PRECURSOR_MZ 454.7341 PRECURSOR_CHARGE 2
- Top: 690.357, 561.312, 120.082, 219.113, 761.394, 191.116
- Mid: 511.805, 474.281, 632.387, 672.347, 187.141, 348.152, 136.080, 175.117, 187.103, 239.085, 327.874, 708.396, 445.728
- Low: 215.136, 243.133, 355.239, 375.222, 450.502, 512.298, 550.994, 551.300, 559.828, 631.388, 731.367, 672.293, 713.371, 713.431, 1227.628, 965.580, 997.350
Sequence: FAESWIR, 0.99
Chemical formula: C43H61N11O11
Monoisotopic mass: 907.4552 Da
Precursor error: -1.7 ppm
Intensity explained: 79%
Bond coverage: 5 of 6
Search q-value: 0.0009
Fragment annotation:
690.36	y(5)
561.31	y(4)
120.08	F immonium
219.11	b(2)
761.39	y(6)
191.12	a(2)
474.28	y(3)
672.35	y(5)-H2O
348.15	b(3)
175.12	y(1)
445.73	p-H2O++

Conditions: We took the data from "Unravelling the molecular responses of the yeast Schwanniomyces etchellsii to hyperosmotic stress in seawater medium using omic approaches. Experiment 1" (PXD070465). Schwanniomyces etchellsii was grown in freshwater-based (YPD) or seawater-based (SW-YPD) medium and sampled at different growth stages. Proteomes were compared to find molecular features behind its halotolerance. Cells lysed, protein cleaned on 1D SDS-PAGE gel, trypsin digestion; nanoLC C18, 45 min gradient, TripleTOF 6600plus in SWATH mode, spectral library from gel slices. Recorded for this sample: organism: Schwanniomyces etchellsii; strain: CECT 11406; material: yeast cells. Digestion protease: trypsin. Spectra were acquired on TripleTOF 6600+.